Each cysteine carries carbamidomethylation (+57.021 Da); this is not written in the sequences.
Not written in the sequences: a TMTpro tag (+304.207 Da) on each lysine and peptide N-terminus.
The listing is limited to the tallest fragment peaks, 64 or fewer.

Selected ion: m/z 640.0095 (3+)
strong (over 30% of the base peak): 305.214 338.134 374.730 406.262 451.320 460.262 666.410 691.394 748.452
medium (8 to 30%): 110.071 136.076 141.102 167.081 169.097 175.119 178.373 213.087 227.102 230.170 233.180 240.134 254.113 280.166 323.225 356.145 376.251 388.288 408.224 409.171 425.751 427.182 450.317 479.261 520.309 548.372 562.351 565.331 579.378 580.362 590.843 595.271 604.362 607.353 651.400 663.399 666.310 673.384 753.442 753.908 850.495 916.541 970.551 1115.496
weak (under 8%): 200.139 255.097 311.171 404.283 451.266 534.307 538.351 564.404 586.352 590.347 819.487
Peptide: TPTSPLS[+79.9663]PSSQK (prob. 0.99)
Modified residues: phosphorylation on S7; Matched intensity: 45%; Backbone bonds with an ion: 8 of 11; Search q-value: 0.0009; Protein's organism: Mus musculus; Stretches of unproven order: P2-T3, P5-S7
Fragment ions:
ion	m/z
y1	451.320
b4	691.394
b1	406.262
y6-H3PO4^2	460.262
y3	666.410
tag ion	305.214
y4	753.442
b4-H2O	673.384
b3	604.362
y2	579.378
b7-H3PO4	970.551
y2-NH3	562.351
y5^2	425.751
a4	663.399
y5	850.495
y8-H3PO4^2	565.331
prec-H3PO4^3	607.353
b3-H2O	586.352

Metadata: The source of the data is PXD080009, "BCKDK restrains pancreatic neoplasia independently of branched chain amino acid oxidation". Derived from Mus musculus. Sample conditions: material: pancreas tissue; extract: phosphopeptide enrichment (Fe-NTA). Cleavage enzyme: trypsin. The mass spectrometer used was Orbitrap Fusion Lumos, with HCD as the fragmentation method.